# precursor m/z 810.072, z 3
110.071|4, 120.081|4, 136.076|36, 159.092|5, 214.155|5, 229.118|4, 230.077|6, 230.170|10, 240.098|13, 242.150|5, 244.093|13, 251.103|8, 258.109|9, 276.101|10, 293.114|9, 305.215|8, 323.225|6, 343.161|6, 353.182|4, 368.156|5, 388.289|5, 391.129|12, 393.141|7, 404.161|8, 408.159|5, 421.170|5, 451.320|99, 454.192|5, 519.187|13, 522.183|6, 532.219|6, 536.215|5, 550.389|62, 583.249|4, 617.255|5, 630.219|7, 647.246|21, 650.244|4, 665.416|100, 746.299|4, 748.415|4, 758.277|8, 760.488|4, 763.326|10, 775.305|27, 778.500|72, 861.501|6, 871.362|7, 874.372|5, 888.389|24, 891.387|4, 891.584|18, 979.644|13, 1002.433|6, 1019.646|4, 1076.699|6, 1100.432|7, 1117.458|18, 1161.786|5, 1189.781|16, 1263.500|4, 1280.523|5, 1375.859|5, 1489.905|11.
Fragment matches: {"136.076": "immonium Y", "214.155": "internal QL-28", "229.118": "internal LD", "230.077": "internal ND", "240.098": "internal EQ-18", "242.150": "internal QL", "244.093": "b2", "258.109": "internal EQ", "276.101": "internal QM(ox)", "293.114": "internal YE", "305.215": "intact tag", "343.161": "internal LND", "391.129": "b3", "393.141": "internal NDY", "404.161": "internal QM(ox)Q", "421.170": "internal YEQ", "451.320": "y1", "519.187": "b4", "522.183": "internal NDYE", "532.219": "internal QM(ox)QQ", "550.389": "y2", "583.249": "b5-64", "630.219": "b5-17", "647.246": "b5", "665.416": "y3", "758.277": "b6-17", "760.488": "y4-18", "775.305": "b6", "778.500": "y4", "871.362": "b7-17", "888.389": "b7", "891.584": "y5", "1002.433": "b8", "1019.646": "y6", "1100.432": "b9-17", "1117.458": "b9", "1263.500": "b10-17", "1280.523": "b10"}
Possible sequences: {"DQM(ox)QQQLNDYEQLLDVK(tmtpro)": 0.99}
PTMs: oxidation on M3 and a TMTpro tag on K17 | Formula: C97[13C]7H167N25[15N]2O37S | Theoretical neutral mass: 2427.1912 Da | Bonds covered: 15 of 16 | Residues whose order the peaks leave open: D1-Q2

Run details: The sample under study is from Rattus norvegicus. Sample details: material: hippocampus; time: young adult (8 weeks old at start); tmt mix: ethanol gavage and water gavage rats; fraction: 10. The peptides come from proteins digested with trypsin. The measurements were made on Q Exactive HF.